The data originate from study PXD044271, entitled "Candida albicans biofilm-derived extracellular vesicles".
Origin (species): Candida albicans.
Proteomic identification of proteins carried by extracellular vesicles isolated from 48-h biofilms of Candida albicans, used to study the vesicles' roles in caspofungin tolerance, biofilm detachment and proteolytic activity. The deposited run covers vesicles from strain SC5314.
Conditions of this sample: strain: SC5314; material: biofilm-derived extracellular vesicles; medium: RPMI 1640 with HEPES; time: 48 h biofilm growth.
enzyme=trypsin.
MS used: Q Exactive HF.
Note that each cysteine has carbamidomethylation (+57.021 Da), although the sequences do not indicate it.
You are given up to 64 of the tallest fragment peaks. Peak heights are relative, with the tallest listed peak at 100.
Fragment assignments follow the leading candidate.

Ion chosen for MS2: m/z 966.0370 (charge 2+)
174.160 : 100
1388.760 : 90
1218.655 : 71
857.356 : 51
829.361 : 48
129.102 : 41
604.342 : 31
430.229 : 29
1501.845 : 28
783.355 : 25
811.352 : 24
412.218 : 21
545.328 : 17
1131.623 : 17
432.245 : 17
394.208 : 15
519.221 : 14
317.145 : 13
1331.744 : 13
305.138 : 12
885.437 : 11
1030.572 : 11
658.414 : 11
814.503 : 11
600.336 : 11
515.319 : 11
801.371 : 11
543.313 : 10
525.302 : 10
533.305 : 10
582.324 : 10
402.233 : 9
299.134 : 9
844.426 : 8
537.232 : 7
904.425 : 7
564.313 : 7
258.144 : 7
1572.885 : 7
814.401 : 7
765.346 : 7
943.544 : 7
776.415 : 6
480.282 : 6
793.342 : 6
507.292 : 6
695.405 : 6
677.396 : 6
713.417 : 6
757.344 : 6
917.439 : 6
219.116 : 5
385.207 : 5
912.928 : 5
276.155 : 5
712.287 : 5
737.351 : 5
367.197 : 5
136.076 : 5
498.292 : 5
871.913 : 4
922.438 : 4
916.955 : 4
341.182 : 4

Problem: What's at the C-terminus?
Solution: K (lysine).

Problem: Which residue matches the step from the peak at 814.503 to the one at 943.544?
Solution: Spacing 129.041 -> glutamate (E), residue mass 129.043.

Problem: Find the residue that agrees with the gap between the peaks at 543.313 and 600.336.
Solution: Observed difference: 57.023. Matching residue: glycine (G). Residue mass: 57.021.

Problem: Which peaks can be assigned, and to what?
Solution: y14 (1388.760), y12 (1218.655), y1-H2O (129.102), b5 (430.229), y15 (1501.845), b5-H2O (412.218), y5 (545.328), y11 (1131.623), y4 (432.245), internal GSTA (317.145), y13 (1331.744), y10 (1030.572), y6 (658.414), y8 (814.503), b7 (600.336), a6 (515.319), b6 (543.313), b6-H2O (525.302), b7-H2O (582.324), a5 (402.233), b3 (258.144), y16 (1572.885), y9 (943.544), b8-H2O (695.405), b8 (713.417), y2 (276.155), b4-H2O (341.182)

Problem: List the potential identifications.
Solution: LGSTAIGISTSEGVILGVEK
Match probability: 99%

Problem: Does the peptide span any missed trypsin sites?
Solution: No missed cleavages.

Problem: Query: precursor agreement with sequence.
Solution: Since the calculated m/z is 966.0384, the error works out to -1.5 ppm.